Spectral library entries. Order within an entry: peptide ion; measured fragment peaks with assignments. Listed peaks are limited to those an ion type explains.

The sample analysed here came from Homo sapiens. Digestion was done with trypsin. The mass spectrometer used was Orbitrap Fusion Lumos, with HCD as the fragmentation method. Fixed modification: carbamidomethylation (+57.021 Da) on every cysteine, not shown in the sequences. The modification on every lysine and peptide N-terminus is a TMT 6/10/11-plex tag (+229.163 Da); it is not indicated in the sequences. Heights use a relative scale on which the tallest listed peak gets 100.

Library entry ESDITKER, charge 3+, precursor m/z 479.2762
158.093	4	y_1-NH3
175.119	42	y_1
230.170	34	whole tag
359.214	11	b_1
381.738	5	y_4²⁺
438.280	84	y_5²⁺
446.246	7	b_2
459.314	5	int(TK)
473.273	8	p-H2O³⁺
539.309	18	y_7²⁺
561.272	100	b_3
566.834	16	b_6²⁺
631.350	29	b_7²⁺
644.392	9	y_3-NH3
674.355	11	b_4
745.440	11	y_4-NH3
775.405	4	b_5
Conf.: confident

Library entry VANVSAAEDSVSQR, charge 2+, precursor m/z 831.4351
175.118	25	y_1
216.096	6	int(SQ)
230.169	78	whole tag
286.151	8	y_2-NH3
301.243	36	a_1
329.237	47	b_1
373.181	11	y_3-NH3
390.206	7	y_3
400.274	29	b_2
486.327	7	a_3
514.317	43	b_3
576.308	100	y_5
585.387	16	a_4
613.384	28	b_4
691.333	18	y_6
700.416	22	b_5
771.457	20	b_6
822.430	30	p-H2O²⁺
822.916	25	p-NH3²⁺
842.492	17	b_7
891.412	10	y_8
962.450	15	y_9
971.544	9	b_8
1049.479	42	y_10
1086.556	42	b_9
1148.541	19	y_11
1155.588	7	b_10-H2O
1173.586	13	b_10
1262.589	22	y_12
1272.653	10	b_11
1333.621	60	y_13
1487.733	7	b_13
Conf.: confident

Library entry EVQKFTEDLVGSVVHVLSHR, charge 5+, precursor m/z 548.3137
110.071	5	H immonium
120.080	17	F immonium
175.118	9	y_1
201.122	4	int(LS)
230.169	15	whole tag
346.124	5	int(TED)
374.713	14	y_6²⁺
399.209	6	y_3
424.249	8	y_7²⁺
472.302	45	b_4²⁺
512.293	14	y_4
517.298	7	y_9²⁺
587.352	8	b_6-H2O²⁺
595.344	18	y_11²⁺
596.359	15	b_6²⁺
611.361	16	y_5
660.882	10	b_7²⁺
709.393	9	y_13²⁺
718.395	100	b_8²⁺
748.420	25	y_6
774.936	25	b_9²⁺
847.489	11	y_7
1090.611	5	y_10
Conf.: confident